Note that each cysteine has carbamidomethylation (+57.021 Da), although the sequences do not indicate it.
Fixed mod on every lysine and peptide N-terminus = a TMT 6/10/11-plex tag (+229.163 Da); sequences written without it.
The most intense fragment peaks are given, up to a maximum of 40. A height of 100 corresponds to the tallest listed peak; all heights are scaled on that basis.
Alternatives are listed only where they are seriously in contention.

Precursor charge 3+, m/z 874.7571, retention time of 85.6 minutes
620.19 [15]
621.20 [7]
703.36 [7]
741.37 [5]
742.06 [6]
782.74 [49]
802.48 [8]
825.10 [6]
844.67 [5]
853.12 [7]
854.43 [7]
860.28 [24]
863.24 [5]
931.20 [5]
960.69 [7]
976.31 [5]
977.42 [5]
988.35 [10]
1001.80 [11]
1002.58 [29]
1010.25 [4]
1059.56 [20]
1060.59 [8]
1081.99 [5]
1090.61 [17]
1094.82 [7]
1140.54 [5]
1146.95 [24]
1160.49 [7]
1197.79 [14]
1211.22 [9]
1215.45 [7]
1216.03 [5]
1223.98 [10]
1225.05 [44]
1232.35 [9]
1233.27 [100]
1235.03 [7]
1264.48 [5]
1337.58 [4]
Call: TLCVVQEGFPTYGGLEGGAMER and a sodium ion in place of a proton (+21.982 Da), position not fixed by the fragments
Confidence: 0.40
Precursor neutral mass: 2621.249 Da
Interpreted peaks:
620.19 → y6
976.31 → y10
1337.58 → y13 +PTY
960.69 → y18++
1010.25 → y19++ +V
1146.95 → y21++ +LC
703.36 → b4
802.48 → b5 +V
1225.05 → b21++
1001.80 → b16++ or y19-NH3++
621.20 → y6 iso1

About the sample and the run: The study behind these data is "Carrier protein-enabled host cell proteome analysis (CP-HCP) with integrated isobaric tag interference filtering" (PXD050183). Species of origin: Escherichia coli. Recorded for this sample: strain: DH5-alpha; material: cell lysate digest; medium: LB broth. Digestion of the proteins employed trypsin. Mass spectrometer: Orbitrap Fusion. Fragmentation method: CID. MS2 resolution: low (0.5 m/z tolerance).